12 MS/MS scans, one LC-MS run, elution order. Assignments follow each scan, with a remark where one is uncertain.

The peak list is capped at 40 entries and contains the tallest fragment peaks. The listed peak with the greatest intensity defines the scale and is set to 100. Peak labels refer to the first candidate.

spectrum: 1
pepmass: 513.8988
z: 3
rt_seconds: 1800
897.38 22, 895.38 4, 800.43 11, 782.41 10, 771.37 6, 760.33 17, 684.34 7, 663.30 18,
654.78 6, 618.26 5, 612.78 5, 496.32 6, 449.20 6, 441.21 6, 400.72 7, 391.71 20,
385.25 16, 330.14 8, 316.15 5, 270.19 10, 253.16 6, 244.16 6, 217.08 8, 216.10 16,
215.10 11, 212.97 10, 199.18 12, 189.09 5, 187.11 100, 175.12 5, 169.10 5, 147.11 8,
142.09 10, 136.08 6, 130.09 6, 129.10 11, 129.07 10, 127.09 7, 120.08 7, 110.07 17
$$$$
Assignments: none made
Best candidate: unknown

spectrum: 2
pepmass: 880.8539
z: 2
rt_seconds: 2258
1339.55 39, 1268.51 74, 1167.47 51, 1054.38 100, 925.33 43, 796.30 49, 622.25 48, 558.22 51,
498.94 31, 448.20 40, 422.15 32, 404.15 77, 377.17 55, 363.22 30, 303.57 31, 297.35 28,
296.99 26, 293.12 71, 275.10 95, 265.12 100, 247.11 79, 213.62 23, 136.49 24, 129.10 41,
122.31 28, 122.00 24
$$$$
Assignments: 265.12 (a2); 275.10 (b2-H2O); 293.12 (b2); 377.17 (y3); 404.15 (b3-H2O); 422.15 (b3); 448.20 (y4); 622.25 (y5); 796.30 (y6); 925.33 (y7); 1054.38 (y8); 1167.47 (y9); 1268.51 (y10); 1339.55 (y11)
Best candidate: EYEATLEEC(+71.04)C(+71.04)AKDD
Match probability: 99%

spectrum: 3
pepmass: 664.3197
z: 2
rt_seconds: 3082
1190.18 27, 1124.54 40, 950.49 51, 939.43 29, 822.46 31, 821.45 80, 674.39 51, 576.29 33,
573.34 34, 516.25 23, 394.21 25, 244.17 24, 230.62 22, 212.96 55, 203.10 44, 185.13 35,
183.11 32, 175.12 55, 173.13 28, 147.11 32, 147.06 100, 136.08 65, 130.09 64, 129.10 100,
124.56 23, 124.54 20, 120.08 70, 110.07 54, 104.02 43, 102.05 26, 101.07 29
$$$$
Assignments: 102.05 (imm E); 120.08 (imm F); 175.12 (y1); 203.10 (b2); 573.34 (y5); 674.39 (y6); 821.45 (y7); 950.49 (y8); 1124.54 (y9)
Best candidate: TTC(+71.04)EFTGDILR as its M+1 isotope
Match probability: 99%

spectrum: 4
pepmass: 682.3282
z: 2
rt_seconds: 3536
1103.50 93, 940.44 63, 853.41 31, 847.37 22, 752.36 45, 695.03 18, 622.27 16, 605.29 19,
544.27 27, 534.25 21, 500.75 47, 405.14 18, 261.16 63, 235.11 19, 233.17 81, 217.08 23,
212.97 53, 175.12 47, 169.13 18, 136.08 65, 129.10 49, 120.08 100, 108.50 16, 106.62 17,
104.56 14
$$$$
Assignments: 120.08 (imm F); 136.08 (imm Y); 175.12 (y1); 233.17 (a2); 261.16 (b2); 534.25 (y4); 605.29 (y5); 752.36 (y6); 853.41 (y7); 940.44 (y8); 1103.50 (y9)
Best candidate: LFYSTFATE(+14.02)DR
Match probability: 80%
Alternatives: LFYSTFATED(+14.02)R (10%)
The peaks do not settle the modification site.

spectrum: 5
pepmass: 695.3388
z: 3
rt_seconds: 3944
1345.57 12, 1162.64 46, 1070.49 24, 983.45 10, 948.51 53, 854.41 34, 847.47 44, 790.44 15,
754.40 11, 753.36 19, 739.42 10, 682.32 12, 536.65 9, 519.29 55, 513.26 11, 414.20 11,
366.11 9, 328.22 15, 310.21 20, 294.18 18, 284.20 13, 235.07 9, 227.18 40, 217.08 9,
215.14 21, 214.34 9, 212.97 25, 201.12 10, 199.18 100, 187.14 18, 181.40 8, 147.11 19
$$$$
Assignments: 147.11 (y1); 199.18 (a2); 217.08 (internal SE); 227.18 (b2); 235.07 (internal M(+15.99)S); 284.20 (b3); 294.18 (y2); 414.20 (internal GLDQ); 519.29 (y5); 682.32 (y6); 739.42 (b7); 753.36 (y7); 854.41 (y8); 983.45 (y9); 1070.49 (y10); 1345.57 (y13)
Best candidate: IIGLDQVAGM(+15.99)SETAM(+31.99)PGAFK
Match probability: 90%

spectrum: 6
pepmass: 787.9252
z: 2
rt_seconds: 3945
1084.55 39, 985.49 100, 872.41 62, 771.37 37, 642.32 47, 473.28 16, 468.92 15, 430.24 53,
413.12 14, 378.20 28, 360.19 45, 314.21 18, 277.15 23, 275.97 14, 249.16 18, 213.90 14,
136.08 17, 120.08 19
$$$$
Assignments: none made
Best candidate: unassigned

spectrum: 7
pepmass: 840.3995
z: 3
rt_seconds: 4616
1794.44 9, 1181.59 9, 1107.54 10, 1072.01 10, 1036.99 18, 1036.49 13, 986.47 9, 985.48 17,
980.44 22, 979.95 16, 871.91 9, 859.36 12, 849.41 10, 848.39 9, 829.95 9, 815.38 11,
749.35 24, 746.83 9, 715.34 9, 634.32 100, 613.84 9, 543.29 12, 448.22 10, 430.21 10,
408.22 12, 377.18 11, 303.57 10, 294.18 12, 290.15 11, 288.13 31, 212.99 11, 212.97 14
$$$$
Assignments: 288.13 (b3-H2O); 290.15 (internal FAA); 294.18 (y2); 377.18 (b4); 408.22 (y3); 430.21 (b5-H2O); 448.22 (b5); 543.29 (b6-H2O); 634.32 (y5); 746.83 (y12++); 749.35 (y6); 815.38 (y13++); 871.91 (y14++); 979.95 (y16++); 980.44 (y16++ 13C); 985.48 (y8); 1036.49 (y17++); 1036.99 (y17++ 13C); 1072.01 (y18++); 1107.54 (y19++)
Best candidate: GTFAALSELHC(+47.98)DKLHVDPENFK
Match probability: 85%

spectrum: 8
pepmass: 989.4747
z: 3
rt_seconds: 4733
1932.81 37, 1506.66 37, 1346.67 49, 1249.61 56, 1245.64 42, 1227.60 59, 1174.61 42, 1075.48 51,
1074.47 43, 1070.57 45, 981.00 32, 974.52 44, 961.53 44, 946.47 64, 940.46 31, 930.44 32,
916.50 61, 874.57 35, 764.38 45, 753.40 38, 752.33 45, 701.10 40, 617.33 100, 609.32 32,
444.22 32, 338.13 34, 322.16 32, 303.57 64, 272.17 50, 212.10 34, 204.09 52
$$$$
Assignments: 204.09 (b4-H2O++); 617.33 (y5); 946.47 (y8); 1074.47 (b10); 1075.48 (b10 13C); 1174.61 (y10); 1245.64 (y11); 1346.67 (y12)
Best candidate: GETHQGM(+15.99)GLFPSNFVTADLTVEPEMIK as its M+2 isotope
Match probability: 45%
Alternatives: GETHQGM(+15.99)GLFPSN(+0.98)FVTADLTVEPEMIK as its M+1 isotope (10%)
The 1 Da shift has two readings: isotope or deamidation.

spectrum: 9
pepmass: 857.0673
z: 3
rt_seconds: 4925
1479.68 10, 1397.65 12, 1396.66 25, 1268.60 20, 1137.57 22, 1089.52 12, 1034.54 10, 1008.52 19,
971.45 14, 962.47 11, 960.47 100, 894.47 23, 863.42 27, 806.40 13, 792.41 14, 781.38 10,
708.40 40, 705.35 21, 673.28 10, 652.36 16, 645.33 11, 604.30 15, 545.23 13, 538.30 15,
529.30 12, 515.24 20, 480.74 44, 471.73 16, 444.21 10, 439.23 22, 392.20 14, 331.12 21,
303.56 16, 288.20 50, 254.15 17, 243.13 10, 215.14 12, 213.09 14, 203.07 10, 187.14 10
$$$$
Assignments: 203.07 (b2); 331.12 (b3); 439.23 (y3); 444.21 (b4); 515.24 (b5); 538.30 (y4); 708.40 (y6); 894.47 (y7); 971.45 (y17++); 1008.52 (y8); 1137.57 (y9); 1268.60 (y10); 1396.66 (y12)
Best candidate: SDQIALPDFN(+0.98)AGAMENWGLVTYR
Match probability: 40%

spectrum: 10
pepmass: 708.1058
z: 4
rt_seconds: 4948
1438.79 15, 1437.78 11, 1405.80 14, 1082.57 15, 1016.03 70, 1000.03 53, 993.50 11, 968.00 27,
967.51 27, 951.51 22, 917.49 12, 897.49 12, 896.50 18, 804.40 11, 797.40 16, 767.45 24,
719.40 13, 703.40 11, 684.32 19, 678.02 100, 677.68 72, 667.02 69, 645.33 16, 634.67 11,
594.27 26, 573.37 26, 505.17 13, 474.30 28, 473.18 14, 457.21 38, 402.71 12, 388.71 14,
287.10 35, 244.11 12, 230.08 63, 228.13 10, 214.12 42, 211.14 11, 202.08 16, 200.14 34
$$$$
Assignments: 202.08 (a2); 230.08 (b2); 287.10 (b3); 457.21 (internal PPFD); 474.30 (y4); 505.17 (b4); 573.37 (y5); 594.27 (internal PPFDH); 634.67 (y16+++); 667.02 (y17+++); 703.40 (y12++); 767.45 (y7); 896.50 (y8); 951.51 (y16++); 1000.03 (y17++); 1082.57 (y9); 1405.80 (y12)
Best candidate: NDGW(+31.99)VNLPPFDHPLIWEGHVSLVR
Match probability: 30%

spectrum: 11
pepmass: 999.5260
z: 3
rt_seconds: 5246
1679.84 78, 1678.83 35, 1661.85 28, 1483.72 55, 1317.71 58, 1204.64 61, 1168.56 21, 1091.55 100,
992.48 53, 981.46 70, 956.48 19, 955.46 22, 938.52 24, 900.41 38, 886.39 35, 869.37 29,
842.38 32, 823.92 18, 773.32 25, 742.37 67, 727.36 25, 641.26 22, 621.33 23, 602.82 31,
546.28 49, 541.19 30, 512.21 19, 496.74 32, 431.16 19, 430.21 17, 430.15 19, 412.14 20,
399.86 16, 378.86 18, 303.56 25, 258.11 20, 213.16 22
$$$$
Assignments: 213.16 (internal VI); 496.74 (b10++); 546.28 (b11++); 602.82 (b12++); 621.33 (b6); 727.36 (y8); 742.37 (y15++); 842.38 (y9); 955.46 (y10); 992.48 (b10); 1091.55 (b11); 1168.56 (y12); 1204.64 (b12); 1317.71 (b13); 1483.72 (y15); 1661.85 (y17-H2O); 1679.84 (y17)
Best candidate: HIADLAGNAEVILPVPAFNVIN(+0.98)GGSHAGNK
Match probability: 85%

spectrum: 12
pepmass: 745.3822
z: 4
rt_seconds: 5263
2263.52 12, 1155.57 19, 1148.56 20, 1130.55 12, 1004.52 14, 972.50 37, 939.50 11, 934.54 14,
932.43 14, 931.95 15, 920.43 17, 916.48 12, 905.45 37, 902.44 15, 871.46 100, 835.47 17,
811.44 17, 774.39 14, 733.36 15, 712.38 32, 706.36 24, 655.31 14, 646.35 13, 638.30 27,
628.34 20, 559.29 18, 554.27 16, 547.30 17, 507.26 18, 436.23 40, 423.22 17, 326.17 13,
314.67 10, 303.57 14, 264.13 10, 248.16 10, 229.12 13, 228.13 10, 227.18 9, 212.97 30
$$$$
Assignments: none made
Best candidate: unidentified

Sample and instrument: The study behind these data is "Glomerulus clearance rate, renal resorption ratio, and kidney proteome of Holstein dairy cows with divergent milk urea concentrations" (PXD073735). The sample originates from Bos taurus. Proteins were cut into peptides with trypsin. The instrument in this experiment was Q Exactive HF.